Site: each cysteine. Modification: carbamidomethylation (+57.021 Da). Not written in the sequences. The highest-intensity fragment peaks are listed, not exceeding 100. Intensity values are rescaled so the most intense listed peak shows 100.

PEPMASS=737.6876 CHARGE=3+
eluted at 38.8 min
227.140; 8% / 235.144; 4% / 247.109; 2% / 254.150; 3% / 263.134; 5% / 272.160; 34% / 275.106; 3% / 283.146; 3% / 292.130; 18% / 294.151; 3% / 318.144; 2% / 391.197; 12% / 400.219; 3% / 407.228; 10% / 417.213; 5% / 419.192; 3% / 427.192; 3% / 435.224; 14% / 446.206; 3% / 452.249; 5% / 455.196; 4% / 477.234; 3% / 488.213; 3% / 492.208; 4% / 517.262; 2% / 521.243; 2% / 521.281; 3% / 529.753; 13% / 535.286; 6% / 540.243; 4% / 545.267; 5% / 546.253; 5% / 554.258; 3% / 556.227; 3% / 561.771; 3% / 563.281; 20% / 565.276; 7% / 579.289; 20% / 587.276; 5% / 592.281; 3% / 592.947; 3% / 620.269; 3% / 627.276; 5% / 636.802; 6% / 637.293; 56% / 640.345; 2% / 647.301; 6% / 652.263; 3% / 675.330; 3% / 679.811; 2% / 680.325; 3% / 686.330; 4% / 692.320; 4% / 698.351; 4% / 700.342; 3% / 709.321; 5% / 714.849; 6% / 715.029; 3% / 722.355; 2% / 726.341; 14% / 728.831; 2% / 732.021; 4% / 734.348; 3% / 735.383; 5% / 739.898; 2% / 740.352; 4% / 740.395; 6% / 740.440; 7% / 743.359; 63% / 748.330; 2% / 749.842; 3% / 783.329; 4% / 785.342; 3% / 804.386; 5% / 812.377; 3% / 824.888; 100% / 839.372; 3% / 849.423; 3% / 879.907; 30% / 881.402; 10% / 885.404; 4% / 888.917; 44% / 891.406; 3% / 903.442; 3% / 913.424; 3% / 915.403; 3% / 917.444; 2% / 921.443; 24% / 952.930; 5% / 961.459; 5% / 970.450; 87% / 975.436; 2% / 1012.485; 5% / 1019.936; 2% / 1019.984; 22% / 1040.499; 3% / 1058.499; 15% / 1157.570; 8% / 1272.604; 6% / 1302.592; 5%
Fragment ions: 540.24 = y4, 637.29 = y5 +P, 921.44 = y8 +GQV, 1058.50 = y9 +H, 529.75 = y9^2, 1157.57 = y10 +V, 579.29 = y10^2, 1272.60 = y11 +D, 636.80 = y11^2, 686.33 = y12^2 +V, 714.85 = y13^2 +G, 743.36 = y14^2 +G, 824.89 = y15^2 +Y, 888.92 = y16^2 +Q, 970.45 = y17^2 +Y, 647.30 = y17^3, 1019.98 = y18^2 +V, 680.33 = y18^3, 272.16 = b3 +TAV, 435.22 = b4 +Y, 563.28 = b5 +Q, 726.34 = b6 +Y, 961.46 = b18^2, 620.27 = y5-NH3, 1040.50 = y9-H2O, 521.24 = y9-NH3^2, 734.35 = y14-H2O^2, 879.91 = y16-H2O^2, 254.15 = b3-H2O, 417.21 = b4-H2O, 545.27 = b5-H2O, 546.25 = b5-NH3, 709.32 = b6-NH3, 407.23 = a4, 535.29 = a5, 698.35 = a6, 292.13 = internal-YQ, 391.20 = internal-VYQ, 455.20 = internal-YQY, 554.26 = internal-VYQY
Proposed peptide: TAVYQYGGVDVHGQVPSYDR [confident]
Modified residues: none; Matched intensity: 76%; Bonds covered: 14 of 19; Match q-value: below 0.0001; Source protein: YTH domain-containing protein ECT2 (ECT2, Q9LJE5); Species: Arabidopsis thaliana; Residues whose order the peaks leave open: T1-A2, G13-V15, S17-Y18, D19-R20

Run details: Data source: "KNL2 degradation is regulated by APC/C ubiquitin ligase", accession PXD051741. Origin (species): Arabidopsis thaliana. Experimental condition: extract: IgG bead affinity purification, in-gel tryptic digest. Digestion protease: trypsin. Acquisition was done on maXis.